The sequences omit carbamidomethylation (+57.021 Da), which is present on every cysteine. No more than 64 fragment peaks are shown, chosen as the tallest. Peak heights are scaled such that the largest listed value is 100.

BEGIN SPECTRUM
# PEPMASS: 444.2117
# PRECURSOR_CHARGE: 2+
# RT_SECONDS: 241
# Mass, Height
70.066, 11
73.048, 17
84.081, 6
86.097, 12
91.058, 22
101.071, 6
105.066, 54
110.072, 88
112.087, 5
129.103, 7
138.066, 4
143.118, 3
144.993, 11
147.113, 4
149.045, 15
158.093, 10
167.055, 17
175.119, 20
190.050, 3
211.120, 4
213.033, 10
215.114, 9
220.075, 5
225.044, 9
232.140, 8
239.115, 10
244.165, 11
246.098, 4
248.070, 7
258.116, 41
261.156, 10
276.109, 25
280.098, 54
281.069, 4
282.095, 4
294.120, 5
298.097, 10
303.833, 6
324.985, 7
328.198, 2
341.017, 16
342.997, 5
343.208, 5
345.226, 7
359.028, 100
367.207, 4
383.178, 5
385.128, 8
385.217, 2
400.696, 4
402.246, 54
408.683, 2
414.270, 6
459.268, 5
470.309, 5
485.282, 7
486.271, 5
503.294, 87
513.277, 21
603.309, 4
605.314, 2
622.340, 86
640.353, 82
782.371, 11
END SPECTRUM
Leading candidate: SCHTGIGR - uncertain; SCHTGLGR - uncertain
The I/L forms fit the peaks equally well.
Measured neutral mass: 886.409 Da
Ions assigned for the first candidate: [(86.097, "immonium L/I"), (110.072, "immonium H"), (112.087, "immonium R-NH3"), (158.093, "y1-NH3"), (175.119, "y1"), (211.120, "int(HT-CO)"), (215.114, "y2-NH3"), (220.075, "a2"), (232.140, "y2"), (239.115, "int(HT)"), (248.070, "b2"), (298.097, "int(CH)"), (328.198, "y3-NH3"), (345.226, "y3"), (385.128, "b3"), (385.217, "y4-NH3"), (400.696, "y7 2+"), (402.246, "y4"), (485.282, "y5-H2O"), (486.271, "y5-NH3"), (503.294, "y5"), (622.340, "y6-H2O"), (640.353, "y6"), (782.371, "y7-H2O")]

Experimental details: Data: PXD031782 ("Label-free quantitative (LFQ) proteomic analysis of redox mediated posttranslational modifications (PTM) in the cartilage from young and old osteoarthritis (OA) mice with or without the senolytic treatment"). Source species: Mus musculus. Sample details: strain: C57BL/6; material: knee joint cartilage; health: osteoarthritis (anterior cruciate ligament transection). Proteolysis: trypsin. Recorded on Q Exactive HF.